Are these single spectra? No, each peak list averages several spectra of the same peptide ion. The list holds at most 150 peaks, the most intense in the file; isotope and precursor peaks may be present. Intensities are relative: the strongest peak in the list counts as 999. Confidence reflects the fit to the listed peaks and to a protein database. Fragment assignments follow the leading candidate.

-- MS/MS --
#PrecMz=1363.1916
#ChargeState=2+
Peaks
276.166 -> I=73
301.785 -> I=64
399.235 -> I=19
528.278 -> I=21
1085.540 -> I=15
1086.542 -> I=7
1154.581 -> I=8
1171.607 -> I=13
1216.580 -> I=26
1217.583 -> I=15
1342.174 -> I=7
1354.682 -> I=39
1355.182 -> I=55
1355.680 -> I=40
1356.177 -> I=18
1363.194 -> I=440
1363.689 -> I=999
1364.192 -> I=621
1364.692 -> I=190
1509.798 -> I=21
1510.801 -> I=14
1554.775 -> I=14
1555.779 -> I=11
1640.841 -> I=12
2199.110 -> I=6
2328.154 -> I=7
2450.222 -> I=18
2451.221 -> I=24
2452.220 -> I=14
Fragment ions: 276.166 y2 +TR | 1171.607 y11 | 1509.798 y15 | 1640.841 y16 +M | 399.235 b3 +RLE | 528.278 b4 +E | 1085.540 b10 | 1216.580 b11 +M | 1554.775 b15 | 2450.222 b24 | 1154.581 y11-NH3 | 1354.682 precursor-NH3++ | 1363.194 precursor++ | 1086.542 b10 isotope | 1217.583 b11 isotope | 1355.182 precursor-NH3++ isotope | 1355.680 precursor-NH3++ 2nd isotope | 1356.177 precursor-NH3++ 3rd isotope | 1363.689 precursor++ isotope | 1364.192 precursor++ 2nd isotope | 1364.692 precursor++ 3rd isotope | 1510.801 y15 isotope | 1555.779 b15 isotope | 2451.221 b24 isotope | 2452.220 b24 2nd isotope
Match: RLEEVGC[+57.0215]AAVMPLGAPIGSNQGLETR (about even, 60%)

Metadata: The sample derives from Escherichia coli. Fragment ions were generated by HCD.